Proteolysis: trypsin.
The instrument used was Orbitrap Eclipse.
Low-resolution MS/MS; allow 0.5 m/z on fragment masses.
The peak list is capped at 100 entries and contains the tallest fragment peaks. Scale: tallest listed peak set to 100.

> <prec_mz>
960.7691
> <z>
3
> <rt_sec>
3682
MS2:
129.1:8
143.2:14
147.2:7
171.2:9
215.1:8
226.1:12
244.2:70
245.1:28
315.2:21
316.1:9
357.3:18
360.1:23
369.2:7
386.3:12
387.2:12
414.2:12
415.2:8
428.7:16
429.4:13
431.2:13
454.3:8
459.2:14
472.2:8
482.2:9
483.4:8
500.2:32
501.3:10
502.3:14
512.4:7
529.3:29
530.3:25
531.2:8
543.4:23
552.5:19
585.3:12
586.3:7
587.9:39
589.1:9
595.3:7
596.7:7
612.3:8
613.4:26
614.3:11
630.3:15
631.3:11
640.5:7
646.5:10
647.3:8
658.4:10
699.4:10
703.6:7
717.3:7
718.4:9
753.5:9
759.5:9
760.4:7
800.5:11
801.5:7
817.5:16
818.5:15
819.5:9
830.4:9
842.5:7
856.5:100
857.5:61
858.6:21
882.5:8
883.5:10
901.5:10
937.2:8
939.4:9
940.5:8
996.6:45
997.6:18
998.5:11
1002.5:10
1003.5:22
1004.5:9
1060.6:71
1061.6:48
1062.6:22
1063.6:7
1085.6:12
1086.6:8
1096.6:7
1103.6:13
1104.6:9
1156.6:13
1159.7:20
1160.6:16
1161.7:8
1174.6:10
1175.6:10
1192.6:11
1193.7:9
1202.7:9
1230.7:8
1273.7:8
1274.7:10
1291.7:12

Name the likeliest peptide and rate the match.
AAGDVDTSTTTTAVDEDAVGM(ox)PTEGDIPK (high)

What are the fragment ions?
129.1 → y1-H2O+
143.2 → b2+
147.2 → y1+
244.2 → y2+
315.2 → b4+
357.3 → y3+
386.3 → a5+
414.2 → b5+
454.3 → y4-H2O+
472.2 → y4+
512.4 → y5-NH3+
529.3 → b6+ or y5+
612.3 → b7-H2O+
630.3 → b7+
640.5 → y6-H2O+
646.5 → b14++
658.4 → y6+
699.4 → b8-H2O+
717.3 → b8+
759.5 → y7+ or b16-H2O++
856.5 → y8+
857.5 → y8+ 13C
1002.5 → b11-H2O+
1003.5 → y9+
1004.5 → y9+ 13C
1060.6 → y10+
1159.7 → y11+
1160.6 → y11+ 13C
1174.6 → b13-H2O+
1192.6 → b13+
1193.7 → b13+ 13C
1230.7 → y12+
1291.7 → b14+

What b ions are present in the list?
b2, b4, b5, b7, b8, b13 and b14.

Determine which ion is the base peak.
At m/z 856.5: y8+, corresponding to the last 8 residues (PTEGDIPK), charge 1+.